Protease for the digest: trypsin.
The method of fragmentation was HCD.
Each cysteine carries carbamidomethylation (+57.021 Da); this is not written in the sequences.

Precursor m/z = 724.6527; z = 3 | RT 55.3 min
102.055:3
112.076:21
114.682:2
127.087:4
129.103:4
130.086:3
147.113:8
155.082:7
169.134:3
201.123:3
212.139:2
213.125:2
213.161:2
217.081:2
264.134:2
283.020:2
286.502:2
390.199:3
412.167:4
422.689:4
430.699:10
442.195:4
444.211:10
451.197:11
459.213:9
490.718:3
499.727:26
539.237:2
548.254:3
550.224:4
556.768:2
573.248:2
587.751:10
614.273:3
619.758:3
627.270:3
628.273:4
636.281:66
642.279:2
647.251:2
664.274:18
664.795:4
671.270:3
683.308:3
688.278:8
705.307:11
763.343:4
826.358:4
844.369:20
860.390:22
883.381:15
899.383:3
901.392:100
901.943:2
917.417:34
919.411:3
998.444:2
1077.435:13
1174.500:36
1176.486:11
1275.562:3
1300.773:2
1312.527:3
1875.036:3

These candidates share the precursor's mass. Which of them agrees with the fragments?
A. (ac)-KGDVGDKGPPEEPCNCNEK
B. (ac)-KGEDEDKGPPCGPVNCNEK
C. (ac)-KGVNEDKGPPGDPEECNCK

Answer B: (ac)-KGEDEDKGPPCGPVNCNEK.

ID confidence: near certain
Fragment ions:
102.055 immonium E
127.087 int. GP-CO
129.103 y1-H2O+
130.086 y1-NH3+
147.113 y1+
155.082 int. GP
390.199 y3+
412.167 int. GPPC
422.689 b7++
430.699 y7++
442.195 b8-H2O++
451.197 b8++
459.213 y8++
490.718 b9-H2O++
499.727 b9++
548.254 b10++
550.224 y4+
587.751 y10++
619.758 b11-NH3++
627.270 y11-H2O++
628.273 b11++
636.281 y11++
647.251 y5-NH3+
664.274 y5+
664.795 y12++
705.307 b13++
763.343 y6+
826.358 b7-H2O+
844.369 b7+
860.390 y7+
883.381 b8-H2O+
899.383 y16-H2O++
901.392 b8+
917.417 y8+
998.444 b9+
1077.435 y9+
1174.500 y10+